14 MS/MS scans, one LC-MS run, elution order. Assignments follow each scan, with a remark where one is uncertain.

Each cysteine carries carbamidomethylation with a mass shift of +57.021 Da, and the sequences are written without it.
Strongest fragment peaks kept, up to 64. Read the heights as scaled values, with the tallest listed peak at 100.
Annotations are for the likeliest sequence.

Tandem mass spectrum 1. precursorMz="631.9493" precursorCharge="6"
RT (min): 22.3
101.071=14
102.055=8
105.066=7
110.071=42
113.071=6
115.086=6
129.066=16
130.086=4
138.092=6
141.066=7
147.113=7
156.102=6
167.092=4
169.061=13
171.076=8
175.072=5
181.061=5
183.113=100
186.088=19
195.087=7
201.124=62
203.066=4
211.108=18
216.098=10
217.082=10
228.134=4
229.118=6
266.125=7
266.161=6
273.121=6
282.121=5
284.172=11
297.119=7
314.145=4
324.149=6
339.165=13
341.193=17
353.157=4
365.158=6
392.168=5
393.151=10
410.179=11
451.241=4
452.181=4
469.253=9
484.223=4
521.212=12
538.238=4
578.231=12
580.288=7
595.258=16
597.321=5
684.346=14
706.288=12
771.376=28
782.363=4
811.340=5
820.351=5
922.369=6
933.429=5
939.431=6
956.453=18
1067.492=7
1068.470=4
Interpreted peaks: 101.071 (imm. Q), 102.055 (a1), 110.071 (imm. H), 130.086 (y1-NH3), 147.113 (y1), 167.092 (int. GH-CO), 175.072 (int. SS), 186.088 (int. QG), 195.087 (int. GH), 201.124 (a2), 203.066 (int. DS), 211.108 (b2-H2O), 216.098 (int. SQ), 217.082 (int. TD), 228.134 (int. VQ), 229.118 (b2), 266.125 (int. HQ), 266.161 (y2-H2O), 273.121 (int. QGS), 282.121 (int. GSH), 284.172 (y2), 314.145 (int. QGQ), 324.149 (int. HW), 339.165 (b3-H2O), 341.193 (y3), 353.157 (int. SHQ), 410.179 (int. QGSH), 451.241 (y4-H2O), 469.253 (y4), 580.288 (y5-NH3), 684.346 (y6), 771.376 (y7), 933.429 (b9-H2O), 939.431 (y9-NH3), 956.453 (y9), 1067.492 (y10-H2O), 1068.470 (y10-NH3)
ID: EVQGSHQGQTDSQGQSSHWHQTDRQ[+0.9840]GQSSQQGHK (15%); EVQGSHQGQTDSQ[+0.9840]GQSSHWHQTDRQGQSSQQGHK (15%); EVQGSHQGQTDSQGQ[+0.9840]SSHWHQTDRQGQSSQQGHK (15%); EVQGSHQGQTDSQGQSSHWHQ[+0.9840]TDRQGQSSQQGHK (10%)

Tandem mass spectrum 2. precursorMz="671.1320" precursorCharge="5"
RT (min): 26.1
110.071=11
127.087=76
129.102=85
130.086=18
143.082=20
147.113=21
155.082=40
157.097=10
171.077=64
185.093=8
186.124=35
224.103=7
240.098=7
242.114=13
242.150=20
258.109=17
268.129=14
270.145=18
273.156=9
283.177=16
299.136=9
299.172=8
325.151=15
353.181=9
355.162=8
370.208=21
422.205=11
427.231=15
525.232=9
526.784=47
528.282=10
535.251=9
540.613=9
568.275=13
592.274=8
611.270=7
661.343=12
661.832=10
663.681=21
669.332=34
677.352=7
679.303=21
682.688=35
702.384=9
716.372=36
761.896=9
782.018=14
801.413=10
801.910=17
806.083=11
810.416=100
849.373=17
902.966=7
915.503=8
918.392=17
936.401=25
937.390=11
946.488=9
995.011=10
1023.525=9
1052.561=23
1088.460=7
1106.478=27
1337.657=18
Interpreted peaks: 110.071 (imm. H), 127.087 (a2), 129.102 (y1-H2O), 130.086 (y1-NH3), 143.082 (int. P[+15.9949]G-CO), 147.113 (y1), 155.082 (b2), 157.097 (int. GV), 171.077 (int. P[+15.9949]G), 185.093 (int. PS), 186.124 (int. GK), 224.103 (int. GPS-H2O), 240.098 (int. P[+15.9949]GS-H2O), 242.114 (int. GPS), 242.150 (int. KP[+15.9949]), 258.109 (int. P[+15.9949]GS), 268.129 (b3), 270.145 (int. P[+15.9949]GV), 273.156 (int. SGK), 283.177 (int. GKP), 299.136 (int. P[+15.9949]GQ), 299.172 (int. GKP[+15.9949]), 325.151 (b4), 355.162 (int. PP[+15.9949]GS), 370.208 (int. PSGK), 422.205 (b5), 525.232 (int. P[+15.9949]GPP[+15.9949]GS), 526.784 (y10^2), 535.251 (b6), 540.613 (y16^3), 568.275 (int. PGKP[+15.9949]GD), 592.274 (b7), 663.681 (y20^3), 669.332 (y13^2), 679.303 (b8), 682.688 (y21^3), 702.384 (y7), 716.372 (y22^3), 761.896 (y15^2), 801.413 (y16-H2O^2), 801.910 (y16-NH3^2), 806.083 (y25^3), 810.416 (y16^2), 849.373 (b10), 915.503 (y9), 918.392 (b11-H2O), 936.401 (b11), 946.488 (y19^2), 995.011 (y20^2), 1023.525 (y21^2), 1052.561 (y10), 1088.460 (b13-H2O), 1106.478 (b13), 1337.657 (y13)
ID: GPP[+15.9949]GPP[+15.9949]GSP[+15.9949]GSP[+15.9949]GVTGPSGKPGKP[+15.9949]GDHGRP[+15.9949]GQSGLK (70%)

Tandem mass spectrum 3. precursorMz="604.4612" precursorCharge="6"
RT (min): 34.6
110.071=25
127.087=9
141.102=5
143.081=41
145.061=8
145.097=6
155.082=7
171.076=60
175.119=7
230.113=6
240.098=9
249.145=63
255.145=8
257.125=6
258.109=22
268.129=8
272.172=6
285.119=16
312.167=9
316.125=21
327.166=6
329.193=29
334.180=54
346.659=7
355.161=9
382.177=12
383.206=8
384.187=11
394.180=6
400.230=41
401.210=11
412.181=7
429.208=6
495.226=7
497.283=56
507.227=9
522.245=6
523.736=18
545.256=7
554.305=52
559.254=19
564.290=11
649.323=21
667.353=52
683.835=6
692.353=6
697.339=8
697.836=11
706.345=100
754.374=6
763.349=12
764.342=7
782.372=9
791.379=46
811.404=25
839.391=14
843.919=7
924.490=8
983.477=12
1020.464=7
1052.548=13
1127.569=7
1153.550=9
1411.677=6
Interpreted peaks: 110.071 (imm. H), 127.087 (int. GP-CO), 143.081 (int. AA), 145.061 (b2), 155.082 (int. GP), 171.076 (int. P[+15.9949]G), 175.119 (y1), 240.098 (int. P[+15.9949]GS-H2O), 249.145 (y5^2), 255.145 (y2-NH3), 257.125 (int. QGA), 258.109 (int. P[+15.9949]GS), 268.129 (int. P[+15.9949]GP), 272.172 (y2), 285.119 (int. P[+15.9949]GN), 312.167 (y3-NH3), 316.125 (b4), 329.193 (y3), 334.180 (y7^2), 355.161 (int. PP[+15.9949]GS), 383.206 (y4-NH3), 394.180 (int. AGHQ), 400.230 (y4), 412.181 (b5-NH3), 429.208 (b5), 497.283 (y5), 507.227 (int. P[+15.9949]GAAGH), 554.305 (y6), 564.290 (b11^2), 649.323 (b13^2), 667.353 (y7), 697.339 (b14-H2O^2), 697.836 (b14-NH3^2), 706.345 (b14^2), 782.372 (b16-H2O^2), 791.379 (b16^2), 811.404 (y9), 843.919 (y19^2), 924.490 (y10), 1052.548 (y12), 1127.569 (b11), 1411.677 (b14)
ID: GSNGIKGH[+15.9949]RGFP[+15.9949]GNP[+15.9949]GPP[+15.9949]GSP[+15.9949]GAAGHQGAIGSP[+15.9949]GPAGPR (35%)

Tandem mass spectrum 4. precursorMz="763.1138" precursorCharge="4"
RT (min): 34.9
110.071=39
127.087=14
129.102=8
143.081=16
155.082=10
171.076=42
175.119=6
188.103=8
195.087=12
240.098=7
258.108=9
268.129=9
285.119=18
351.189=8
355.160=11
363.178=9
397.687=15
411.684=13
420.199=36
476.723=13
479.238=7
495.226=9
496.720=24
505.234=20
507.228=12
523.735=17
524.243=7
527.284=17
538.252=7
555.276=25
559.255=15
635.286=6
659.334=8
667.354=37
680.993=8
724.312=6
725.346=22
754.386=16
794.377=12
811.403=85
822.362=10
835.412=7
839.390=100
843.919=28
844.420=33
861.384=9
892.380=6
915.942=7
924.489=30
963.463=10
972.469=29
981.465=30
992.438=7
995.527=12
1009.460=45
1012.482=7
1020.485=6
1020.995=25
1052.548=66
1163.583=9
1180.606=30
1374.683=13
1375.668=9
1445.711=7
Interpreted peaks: 110.071 (imm. H), 127.087 (int. GP-CO), 143.081 (int. AA), 155.082 (int. GP), 171.076 (int. P[+15.9949]G), 175.119 (y1), 195.087 (b2), 240.098 (int. P[+15.9949]GS-H2O), 258.108 (int. P[+15.9949]GS), 268.129 (int. P[+15.9949]GP), 285.119 (int. P[+15.9949]GN), 351.189 (b3), 355.160 (int. PP[+15.9949]GS), 363.178 (b7^2), 411.684 (b8-NH3^2), 420.199 (b8^2), 476.723 (b9^2), 496.720 (b10-NH3^2), 505.234 (b10^2), 507.228 (int. P[+15.9949]GAAGH), 527.284 (a5), 538.252 (b5-NH3), 555.276 (b5), 559.255 (b18^3), 659.334 (y14^2), 667.354 (y7), 680.993 (y23^3), 725.346 (b7), 754.386 (y8), 794.377 (y9-NH3), 811.403 (y9), 822.362 (b8-NH3), 835.412 (y19-NH3^2), 839.390 (b8), 843.919 (y19^2), 844.420 (y19^2 isotope), 915.942 (y21^2), 924.489 (y10), 963.463 (y22-H2O^2), 972.469 (y22^2), 981.465 (a10), 992.438 (b10-NH3), 995.527 (y11), 1009.460 (b10), 1012.482 (y23-NH3^2), 1020.995 (y23^2), 1052.548 (y12), 1163.583 (y13-NH3), 1180.606 (y13), 1374.683 (y15), 1445.711 (y16)
ID: GHRGFP[+15.9949]GNP[+15.9949]GPP[+15.9949]GSP[+15.9949]GAAGHQGAIGSP[+15.9949]GPAGPR (65%)

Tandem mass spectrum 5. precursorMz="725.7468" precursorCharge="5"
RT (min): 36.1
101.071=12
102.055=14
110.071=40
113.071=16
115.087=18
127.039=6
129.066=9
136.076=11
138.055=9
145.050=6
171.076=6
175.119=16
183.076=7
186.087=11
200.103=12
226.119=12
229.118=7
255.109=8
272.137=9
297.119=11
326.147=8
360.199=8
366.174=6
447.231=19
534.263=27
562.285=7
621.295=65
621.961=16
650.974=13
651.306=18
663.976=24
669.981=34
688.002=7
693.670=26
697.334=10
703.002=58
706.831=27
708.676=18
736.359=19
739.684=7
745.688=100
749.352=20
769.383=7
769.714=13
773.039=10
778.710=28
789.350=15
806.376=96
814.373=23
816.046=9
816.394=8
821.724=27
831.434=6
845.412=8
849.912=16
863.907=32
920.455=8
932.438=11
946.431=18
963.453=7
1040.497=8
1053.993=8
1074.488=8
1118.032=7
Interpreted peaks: 101.071 (imm. Q), 102.055 (imm. E), 110.071 (imm. H), 175.119 (y1), 186.087 (int. GQ), 226.119 (int. QP), 229.118 (int. VE), 255.109 (b2-NH3), 272.137 (b2), 360.199 (y3), 366.174 (y7-H2O^2), 447.231 (y4), 534.263 (y5), 562.285 (b10^2), 621.295 (y6), 621.961 (b17^3), 650.974 (b18^3), 651.306 (b18^3 isotope), 669.981 (b19^3), 703.002 (b20^3), 706.831 (b13^2), 745.688 (b21^3), 749.352 (y7), 778.710 (b22^3), 789.350 (y8-NH3), 806.376 (y8), 814.373 (b15^2), 821.724 (b23^3), 845.412 (b24^3), 863.907 (b16^2), 932.438 (b17^2), 1053.993 (b20^2), 1074.488 (y10-NH3), 1118.032 (b21^2)
ID: DRPRQPSASQSSDSQVHSGVQVEAQ[+0.9840]RGQSSSANR (55%); DRPRQPSASQSSDSQVHSGVQVEAQRGQ[+0.9840]SSSANR (20%); DRPRQPSASQSSDSQVHSGVQ[+0.9840]VEAQRGQSSSANR (10%)
Protein: Filaggrin (Flg, A0A0A6YY62) | Residues: 262-295 | Protein's organism: Mus musculus

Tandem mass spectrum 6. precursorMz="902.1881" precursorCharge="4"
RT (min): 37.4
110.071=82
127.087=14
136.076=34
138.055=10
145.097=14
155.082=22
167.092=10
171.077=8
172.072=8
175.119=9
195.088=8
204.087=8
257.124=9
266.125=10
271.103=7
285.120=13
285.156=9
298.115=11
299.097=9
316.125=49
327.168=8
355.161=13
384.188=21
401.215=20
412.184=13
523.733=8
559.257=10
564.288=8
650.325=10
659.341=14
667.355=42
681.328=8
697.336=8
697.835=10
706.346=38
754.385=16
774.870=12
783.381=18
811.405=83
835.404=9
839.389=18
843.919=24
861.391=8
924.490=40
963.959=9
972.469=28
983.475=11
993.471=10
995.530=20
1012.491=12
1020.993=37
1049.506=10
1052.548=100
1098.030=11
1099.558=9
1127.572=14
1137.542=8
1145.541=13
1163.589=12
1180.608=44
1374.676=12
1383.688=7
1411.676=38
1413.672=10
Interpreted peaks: 110.071 (imm. H), 127.087 (int. PG-CO), 155.082 (int. PG), 167.092 (int. GH-CO), 171.077 (int. P[+15.9949]G), 172.072 (int. NG), 175.119 (y1), 195.088 (int. GH), 257.124 (int. QGA), 266.125 (int. HQ), 285.120 (int. P[+15.9949]GN), 285.156 (int. NGI), 298.115 (b4-H2O), 299.097 (b4-NH3), 316.125 (b4), 355.161 (int. PP[+15.9949]GS), 412.184 (b5-NH3), 564.288 (b11^2), 650.325 (y7-NH3), 659.341 (y14^2), 667.355 (y7), 697.336 (b22^3), 697.835 (b14-NH3^2), 706.346 (b14^2), 754.385 (y8), 774.870 (b16-NH3^2), 783.381 (b16^2), 811.405 (y9), 835.404 (y19-NH3^2), 843.919 (y19^2), 924.490 (y10), 963.959 (y22-NH3^2), 972.469 (y22^2), 995.530 (y11), 1012.491 (y23-NH3^2), 1020.993 (y23^2), 1049.506 (y24^2), 1052.548 (y12), 1098.030 (y25^2), 1127.572 (b11), 1163.589 (y13-NH3), 1180.608 (y13), 1374.676 (y15), 1383.688 (a14), 1411.676 (b14)
ID: GSNGIKGH[+15.9949]RGFP[+15.9949]GNPGPP[+15.9949]GSP[+15.9949]GAAGHQGAIGSP[+15.9949]GPAGPR (35%)

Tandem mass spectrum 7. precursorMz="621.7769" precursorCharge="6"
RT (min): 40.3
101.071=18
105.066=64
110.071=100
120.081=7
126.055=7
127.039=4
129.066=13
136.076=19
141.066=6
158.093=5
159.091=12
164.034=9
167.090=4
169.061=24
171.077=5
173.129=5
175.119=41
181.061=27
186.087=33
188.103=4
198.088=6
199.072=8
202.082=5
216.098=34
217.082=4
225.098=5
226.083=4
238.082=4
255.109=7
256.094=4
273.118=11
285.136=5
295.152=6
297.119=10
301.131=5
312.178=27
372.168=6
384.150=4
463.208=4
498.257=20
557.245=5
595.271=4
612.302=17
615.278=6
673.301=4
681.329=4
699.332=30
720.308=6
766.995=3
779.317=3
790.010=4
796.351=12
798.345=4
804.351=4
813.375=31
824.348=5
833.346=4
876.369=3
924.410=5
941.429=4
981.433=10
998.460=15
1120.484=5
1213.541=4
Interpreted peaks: 101.071 (imm. Q), 110.071 (imm. H), 120.081 (imm. F), 136.076 (imm. Y), 158.093 (y1-NH3), 159.091 (imm. W), 175.119 (y1), 186.087 (int. QG), 188.103 (a2), 198.088 (b2-H2O), 199.072 (b2-NH3), 202.082 (int. NS), 216.098 (b2), 217.082 (int. TD), 225.098 (int. HS), 255.109 (b3-H2O), 256.094 (b3-NH3), 273.118 (b3), 285.136 (int. FH), 295.152 (y2-NH3), 301.131 (int. HY), 312.178 (y2), 372.168 (int. SFH), 384.150 (b4-NH3), 498.257 (y3), 595.271 (y4-NH3), 612.302 (y4), 699.332 (y5), 796.351 (y6-NH3), 813.375 (y6), 924.410 (y7-NH3), 941.429 (y7), 981.433 (y8-NH3), 998.460 (y8), 1120.484 (b10), 1213.541 (y10)
ID: SQGQSFHYGQTGGHSLSSHQGQTDSQGQNSNWHR (90%)
Share of listed intensity explained: 69% | Protein: Repetin (Rptn, P97347) | Residues: 492-525 | Protein's organism: Mus musculus

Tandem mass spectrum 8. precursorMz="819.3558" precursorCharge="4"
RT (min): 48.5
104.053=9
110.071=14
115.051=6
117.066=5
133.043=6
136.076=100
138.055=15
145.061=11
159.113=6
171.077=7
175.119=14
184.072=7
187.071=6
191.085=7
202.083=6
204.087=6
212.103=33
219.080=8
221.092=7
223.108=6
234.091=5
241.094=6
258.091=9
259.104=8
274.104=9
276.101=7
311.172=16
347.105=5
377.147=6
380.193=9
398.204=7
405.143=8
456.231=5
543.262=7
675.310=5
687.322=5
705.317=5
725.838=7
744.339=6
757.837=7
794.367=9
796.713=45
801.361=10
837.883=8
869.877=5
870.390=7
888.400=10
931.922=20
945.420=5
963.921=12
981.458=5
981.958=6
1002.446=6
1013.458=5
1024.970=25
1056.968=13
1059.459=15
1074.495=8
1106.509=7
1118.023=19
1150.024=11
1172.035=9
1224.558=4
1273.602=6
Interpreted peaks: 104.053 (imm. M), 110.071 (imm. H), 133.043 (imm. C(cam)), 175.119 (y1), 184.072 (int. GGS-H2O), 191.085 (a2), 202.083 (int. GGS), 219.080 (b2), 258.091 (b3-H2O), 259.104 (int. GGGS), 274.104 (int. SGE), 276.101 (b3), 311.172 (int. PNV), 347.105 (int. GEC), 377.147 (a4), 398.204 (int. PNVS), 405.143 (b4), 725.838 (y17-CH4SO^2), 757.837 (y17^2), 837.883 (y19-CH4SO^2), 869.877 (y19^2), 870.390 (y28^3), 931.922 (y21-CH4SO^2), 963.921 (y21^2), 981.458 (y22-CH4SO^2), 981.958 (y22-CH4SO^2 isotope), 1013.458 (y22^2), 1024.970 (y23-CH4SO^2), 1056.968 (y23^2), 1074.495 (y13-H2O), 1106.509 (y24^2), 1118.023 (y25-CH4SO^2), 1150.024 (y25^2)
ID: MSGECTPNVSVSVSTSHTSM[+15.9949]SGSSSR[+14.0157]GGGSGGGR (30%)

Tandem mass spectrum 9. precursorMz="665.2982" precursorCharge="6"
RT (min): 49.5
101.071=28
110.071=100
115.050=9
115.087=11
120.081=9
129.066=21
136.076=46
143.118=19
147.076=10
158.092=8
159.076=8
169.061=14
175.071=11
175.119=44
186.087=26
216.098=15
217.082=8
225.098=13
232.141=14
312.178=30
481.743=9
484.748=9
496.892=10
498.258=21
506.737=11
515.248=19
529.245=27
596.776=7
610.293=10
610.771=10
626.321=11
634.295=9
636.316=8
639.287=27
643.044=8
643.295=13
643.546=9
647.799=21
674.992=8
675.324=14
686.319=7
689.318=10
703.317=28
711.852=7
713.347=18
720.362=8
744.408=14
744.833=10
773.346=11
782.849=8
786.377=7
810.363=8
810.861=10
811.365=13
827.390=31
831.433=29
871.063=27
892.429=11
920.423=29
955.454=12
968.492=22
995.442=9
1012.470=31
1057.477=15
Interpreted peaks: 101.071 (imm. Q), 110.071 (imm. H), 115.050 (int. GG), 120.081 (imm. F), 136.076 (imm. Y), 147.076 (int. SS-CO), 158.092 (y1-NH3), 159.076 (int. TG), 175.071 (int. SS), 175.119 (y1), 186.087 (int. QG), 216.098 (int. QS), 217.082 (b2), 225.098 (int. SH), 312.178 (y2), 498.258 (y3), 506.737 (y8^2), 529.245 (b9^2), 610.771 (b10^2), 626.321 (y4), 639.287 (b11^2), 686.319 (b6), 703.317 (b12^2), 713.347 (y5), 744.833 (b13-H2O^2), 773.346 (b7), 810.363 (y6-NH3), 810.861 (b15^2), 811.365 (b15^2 isotope), 827.390 (y6), 892.429 (a8), 920.423 (b8), 955.454 (y7), 995.442 (y8-NH3), 1012.470 (y8), 1057.477 (b9)
ID: TDRQGQSFHYGQTGGQGLSSHQ[+0.9840]GQTDSQGQNSQWHR (20%); TDRQGQSFHYGQTGGQGLSSHQGQTDSQ[+0.9840]GQNSQWHR (20%); TDRQGQSFHYGQTGGQ[+0.9840]GLSSHQGQTDSQGQNSQWHR (20%); TDRQGQSFHYGQTGGQGLSSHQGQ[+0.9840]TDSQGQNSQWHR (20%)

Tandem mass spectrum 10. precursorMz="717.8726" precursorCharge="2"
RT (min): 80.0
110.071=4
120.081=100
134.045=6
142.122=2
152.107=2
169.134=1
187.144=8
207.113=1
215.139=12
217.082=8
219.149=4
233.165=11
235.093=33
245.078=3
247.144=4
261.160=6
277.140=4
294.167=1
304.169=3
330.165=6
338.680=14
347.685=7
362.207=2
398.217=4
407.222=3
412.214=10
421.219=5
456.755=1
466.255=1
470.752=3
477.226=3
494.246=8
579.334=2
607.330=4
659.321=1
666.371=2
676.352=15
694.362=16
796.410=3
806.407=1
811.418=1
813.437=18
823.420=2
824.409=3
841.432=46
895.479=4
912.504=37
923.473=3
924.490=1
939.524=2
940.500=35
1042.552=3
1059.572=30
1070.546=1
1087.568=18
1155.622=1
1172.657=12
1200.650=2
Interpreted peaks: 110.071 (imm. H), 120.081 (imm. F), 134.045 (y1), 187.144 (int. LT-CO), 215.139 (int. LT), 217.082 (y2-H2O), 219.149 (int. FV-CO), 233.165 (int. FL-CO), 235.093 (y2), 247.144 (int. FV), 261.160 (int. FL), 277.140 (b2-NH3), 294.167 (b2), 330.165 (y3-H2O), 338.680 (b6-H2O^2), 347.685 (b6^2), 362.207 (int. FLT), 412.214 (b7-H2O^2), 421.219 (b7^2), 466.255 (a4), 470.752 (b8^2), 494.246 (b4), 579.334 (a5), 607.330 (b5), 666.371 (a6), 676.352 (b6-H2O), 694.362 (b6), 813.437 (a7), 823.420 (b7-H2O), 824.409 (b7-NH3), 841.432 (b7), 912.504 (a8), 923.473 (b8-NH3), 940.500 (b8), 1059.572 (a9), 1070.546 (y9), 1087.568 (b9), 1172.657 (a10), 1200.650 (b10)
ID: RHAELSFVFLTD (99%)
Share of listed intensity explained: 93% | Protein: Collagen alpha-2(VI) chain (Col6a2, Q02788) | Residues: 953-964 | Protein's organism: Mus musculus

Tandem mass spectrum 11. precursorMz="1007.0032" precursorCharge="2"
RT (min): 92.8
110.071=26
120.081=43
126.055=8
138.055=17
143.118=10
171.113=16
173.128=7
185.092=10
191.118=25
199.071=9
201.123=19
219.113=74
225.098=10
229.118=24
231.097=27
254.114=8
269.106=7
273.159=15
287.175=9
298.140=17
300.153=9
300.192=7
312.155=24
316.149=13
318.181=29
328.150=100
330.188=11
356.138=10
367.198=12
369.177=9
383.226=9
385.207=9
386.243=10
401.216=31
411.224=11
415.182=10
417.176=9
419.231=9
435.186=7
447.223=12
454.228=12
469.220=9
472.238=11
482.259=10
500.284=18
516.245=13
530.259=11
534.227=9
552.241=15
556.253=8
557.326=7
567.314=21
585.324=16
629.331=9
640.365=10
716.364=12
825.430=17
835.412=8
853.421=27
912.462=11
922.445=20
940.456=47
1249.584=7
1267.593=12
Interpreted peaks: 110.071 (imm. H), 120.081 (imm. F), 191.118 (a2), 219.113 (b2), 231.097 (y2), 298.140 (int. VES-H2O), 300.153 (int. AVE), 300.192 (int. SLV), 316.149 (int. VES), 318.181 (b3), 328.150 (y3), 356.138 (int. MHS), 385.207 (int. PSSL), 415.182 (y4), 419.231 (a4), 447.223 (b4), 469.220 (int. SLMH), 472.238 (int. PSSLS), 516.245 (b5-H2O), 534.227 (y5-H2O), 552.241 (y5), 585.324 (int. PSSLSL), 629.331 (b6-H2O), 1249.584 (y12-H2O), 1267.593 (y12)
ID: FAVESLVPSSLSLMHSPPD (90%)
Share of listed intensity explained: 49% | Protein: Alpha-mannosidase 2 (Man2a1, P27046) | Residues: 1108-1126 | Protein's organism: Mus musculus

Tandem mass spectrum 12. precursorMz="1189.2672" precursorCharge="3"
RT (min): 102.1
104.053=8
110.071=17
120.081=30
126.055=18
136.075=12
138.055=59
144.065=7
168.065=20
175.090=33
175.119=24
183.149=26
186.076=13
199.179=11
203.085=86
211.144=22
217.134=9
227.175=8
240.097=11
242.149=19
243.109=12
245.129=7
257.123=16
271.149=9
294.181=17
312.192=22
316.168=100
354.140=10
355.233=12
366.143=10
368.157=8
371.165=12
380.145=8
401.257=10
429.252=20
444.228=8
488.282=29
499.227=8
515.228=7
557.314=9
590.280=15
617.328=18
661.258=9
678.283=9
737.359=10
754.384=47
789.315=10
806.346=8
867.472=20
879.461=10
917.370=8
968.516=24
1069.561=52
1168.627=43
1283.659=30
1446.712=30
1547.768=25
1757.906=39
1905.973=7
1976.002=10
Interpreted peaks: 104.053 (imm. M), 110.071 (imm. H), 120.081 (imm. F), 136.075 (imm. Y), 175.090 (a2), 175.119 (y1), 183.149 (int. PL-CO), 199.179 (int. LL-CO), 203.085 (b2), 211.144 (int. PL), 217.134 (int. FP-CO), 227.175 (int. LL), 242.149 (int. LQ), 243.109 (int. QN), 245.129 (int. FP), 257.123 (int. QQ), 294.181 (int. PLT-H2O), 312.192 (int. PLT), 316.168 (b3), 355.233 (int. LLQ), 371.165 (int. QNQ), 380.145 (int. TYN[+0.9840]), 401.257 (a4), 429.252 (b4), 488.282 (y4), 499.227 (int. QNQQ), 557.314 (b5), 590.280 (int. PLTYN[+0.9840]), 617.328 (y5), 737.359 (y6-NH3), 754.384 (y6), 867.472 (y7), 879.461 (y15^2), 968.516 (y8), 1069.561 (y9), 1168.627 (y10), 1283.659 (y11), 1446.712 (y12), 1547.768 (y13), 1757.906 (y15), 1976.002 (y17)
ID: MALLQYGSQNQQQVAFPLTYN[+0.9840]VTTIHEALER with an M+1 precursor (90%)
Share of listed intensity explained: 81% | Protein: Collagen alpha-2(VI) chain (Col6a2, Q02788) | Residues: 892-922 | Protein's organism: Mus musculus

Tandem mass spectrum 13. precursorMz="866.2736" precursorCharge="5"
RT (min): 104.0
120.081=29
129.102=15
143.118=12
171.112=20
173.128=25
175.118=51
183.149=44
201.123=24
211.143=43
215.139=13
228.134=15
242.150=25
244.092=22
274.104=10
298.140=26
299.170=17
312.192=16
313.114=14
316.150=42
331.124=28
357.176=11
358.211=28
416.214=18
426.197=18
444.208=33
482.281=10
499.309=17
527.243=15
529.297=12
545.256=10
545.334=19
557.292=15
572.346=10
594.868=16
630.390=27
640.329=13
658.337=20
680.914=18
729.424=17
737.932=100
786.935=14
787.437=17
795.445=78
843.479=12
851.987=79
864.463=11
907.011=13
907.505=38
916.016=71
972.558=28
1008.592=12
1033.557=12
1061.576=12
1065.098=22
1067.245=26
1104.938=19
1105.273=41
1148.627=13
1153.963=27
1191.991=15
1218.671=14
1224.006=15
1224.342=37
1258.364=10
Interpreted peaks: 120.081 (imm. F), 143.118 (int. GI-CO), 171.112 (int. GI), 173.128 (a2), 175.118 (y1), 183.149 (int. PL-CO), 201.123 (b2), 211.143 (int. PL), 215.139 (int. IT), 228.134 (int. IN), 242.150 (int. QL), 244.092 (int. DAG), 274.104 (int. SDA), 298.140 (b3-H2O), 299.170 (int. INA), 312.192 (int. ITP), 313.114 (int. N[+0.9840]NT-H2O), 316.150 (b3), 331.124 (int. N[+0.9840]NT), 357.176 (int. QIN[+0.9840]), 358.211 (int. PLF), 416.214 (a5), 426.197 (b5-H2O), 444.208 (b5), 482.281 (y4-NH3), 499.309 (y4), 529.297 (a6), 545.334 (y10^2), 557.292 (b6), 572.346 (int. PLFLT), 594.868 (y11^2), 630.390 (y12^2), 640.329 (b7-H2O), 658.337 (b7), 680.914 (y13^2), 729.424 (y14-NH3^2), 737.932 (y14^2), 786.935 (y15-NH3^2), 787.437 (y15-NH3^2 isotope), 795.445 (y15^2), 843.479 (y16-NH3^2), 851.987 (y16^2), 907.011 (y17-H2O^2), 907.505 (y17-NH3^2), 916.016 (y17^2), 972.558 (y18^2), 1033.557 (y28^3), 1065.098 (y20^2), 1067.245 (y29^3), 1104.938 (y30^3), 1105.273 (y30^3 isotope), 1153.963 (y31^3), 1224.006 (y33^3), 1224.342 (y33^3 isotope)
ID: LSDAGITPLFLTSQEDRQLINALQIN[+0.9840]NTAVGHALVLPARR (90%); LSDAGITPLFLTSQEDRQLINALQINN[+0.9840]TAVGHALVLPARR (10%)
Positional isomers that this scan does not fully resolve.
Share of listed intensity explained: 92% | Protein: Collagen alpha-3(VI) chain (Col6a3, E9PWQ3) | Residues: 2530-2569 | Protein's organism: Mus musculus

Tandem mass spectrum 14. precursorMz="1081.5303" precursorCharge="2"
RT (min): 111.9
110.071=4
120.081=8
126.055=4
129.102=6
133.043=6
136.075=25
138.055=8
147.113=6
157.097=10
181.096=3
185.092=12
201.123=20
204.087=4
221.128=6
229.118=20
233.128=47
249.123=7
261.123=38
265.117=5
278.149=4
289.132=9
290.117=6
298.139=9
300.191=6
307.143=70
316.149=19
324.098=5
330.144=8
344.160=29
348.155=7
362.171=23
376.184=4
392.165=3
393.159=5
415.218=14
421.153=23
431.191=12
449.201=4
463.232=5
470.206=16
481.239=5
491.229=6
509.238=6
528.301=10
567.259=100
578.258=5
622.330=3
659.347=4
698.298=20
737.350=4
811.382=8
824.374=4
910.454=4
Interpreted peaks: 120.081 (imm. F), 129.102 (y1-H2O), 133.043 (imm. C(cam)), 136.075 (imm. Y), 147.113 (y1), 157.097 (int. SP-CO), 185.092 (int. SP), 201.123 (a2), 221.128 (int. TF-CO), 229.118 (b2), 233.128 (int. PY-CO), 249.123 (int. TF), 261.123 (int. PY), 265.117 (int. YT), 289.132 (y2-H2O), 290.117 (y2-NH3), 298.139 (b3-H2O), 300.191 (int. SLV), 307.143 (y2), 316.149 (b3), 324.098 (int. YC), 330.144 (int. SPY-H2O), 344.160 (int. PYT-H2O), 348.155 (int. SPY), 362.171 (int. PYT), 376.184 (int. FID), 392.165 (int. MPY), 415.218 (int. DSLV), 421.153 (int. PYC), 449.201 (int. SPYT), 470.206 (y3), 509.238 (int. PYTF), 567.259 (y4), 698.298 (y5), 737.350 (int. PYTFID), 811.382 (y6), 824.374 (b7), 910.454 (y7)
ID: VESPYTFIDSLVLMPYCK (99%)
Share of listed intensity explained: 88% | Protein: Laminin subunit beta-1 (Lamb1, P02469) | Residues: 694-711 | Protein's organism: Mus musculus

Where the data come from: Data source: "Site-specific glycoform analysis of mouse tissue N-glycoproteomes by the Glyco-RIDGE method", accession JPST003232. The sample originates from Mus musculus. Sample conditions: material: stomach. Proteolysis was carried out with trypsin. Spectrometer: LTQ Orbitrap Velos.